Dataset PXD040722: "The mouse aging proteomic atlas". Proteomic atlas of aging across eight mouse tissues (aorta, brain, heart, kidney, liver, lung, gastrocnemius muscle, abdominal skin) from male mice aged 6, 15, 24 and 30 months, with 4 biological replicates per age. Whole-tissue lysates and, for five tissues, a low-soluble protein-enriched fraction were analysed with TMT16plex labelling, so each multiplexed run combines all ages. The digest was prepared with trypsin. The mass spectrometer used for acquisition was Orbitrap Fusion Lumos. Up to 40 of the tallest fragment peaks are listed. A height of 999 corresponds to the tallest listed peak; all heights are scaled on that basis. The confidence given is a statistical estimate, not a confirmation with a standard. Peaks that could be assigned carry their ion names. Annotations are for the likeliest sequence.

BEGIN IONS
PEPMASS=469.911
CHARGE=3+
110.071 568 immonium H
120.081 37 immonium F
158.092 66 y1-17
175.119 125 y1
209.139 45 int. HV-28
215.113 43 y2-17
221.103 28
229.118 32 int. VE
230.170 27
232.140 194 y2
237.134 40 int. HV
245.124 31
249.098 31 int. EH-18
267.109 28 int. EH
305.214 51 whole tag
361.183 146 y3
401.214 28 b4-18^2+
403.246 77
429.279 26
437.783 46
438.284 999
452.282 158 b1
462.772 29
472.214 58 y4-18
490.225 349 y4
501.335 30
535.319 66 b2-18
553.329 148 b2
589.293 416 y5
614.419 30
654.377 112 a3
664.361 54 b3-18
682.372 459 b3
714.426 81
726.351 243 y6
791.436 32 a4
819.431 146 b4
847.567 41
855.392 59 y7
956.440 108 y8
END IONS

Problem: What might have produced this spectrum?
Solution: [+304.2071]-FTEHVEEGR [high, 99%]